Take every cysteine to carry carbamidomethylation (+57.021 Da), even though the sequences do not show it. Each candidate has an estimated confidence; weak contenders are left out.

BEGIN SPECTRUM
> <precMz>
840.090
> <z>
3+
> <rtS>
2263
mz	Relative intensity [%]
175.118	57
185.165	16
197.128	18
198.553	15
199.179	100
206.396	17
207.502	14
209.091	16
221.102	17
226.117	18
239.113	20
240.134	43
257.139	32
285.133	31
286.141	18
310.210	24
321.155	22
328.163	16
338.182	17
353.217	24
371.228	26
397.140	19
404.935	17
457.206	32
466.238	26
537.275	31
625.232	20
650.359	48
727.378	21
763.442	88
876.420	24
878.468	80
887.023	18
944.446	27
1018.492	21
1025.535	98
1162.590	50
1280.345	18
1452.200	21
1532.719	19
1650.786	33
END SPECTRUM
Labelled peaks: y_1 +R (175.118), y_2 +Y (338.182), y_3 +Q (466.238), y_4 +A (537.275), y_5 +L (650.359), y_6 +I (763.442), y_7 +D (878.468), y_8 +F (1025.535), y_9 +H (1162.590), y_15^2 (944.446), b_4 (371.228), y_2-17 (321.155), b_4-18 (353.217), a_2 (199.179), int(HT-18) (221.102), int(HT) (239.113), int(FH-28) (257.139), int(FH) (285.133)
Ranking: {"LIGSLFHTTEQEHFDILAQYR": "very high"}
Mods: none; Chemical formula: C115H172N30O34; Theoretical neutral mass: 2517.2652 Da; Explained intensity: 62%; Neutral mass: 2517.248 Da

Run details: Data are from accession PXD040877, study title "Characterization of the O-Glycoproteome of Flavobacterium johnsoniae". The sample was obtained from Flavobacterium johnsoniae UW101. Recorded for this sample: strain: UW101; material: soluble fraction; extract: SDS-PAGE gel bands, trypsin digest. Protein cleavage by trypsin. Mass spectrometer used: Orbitrap Fusion Lumos.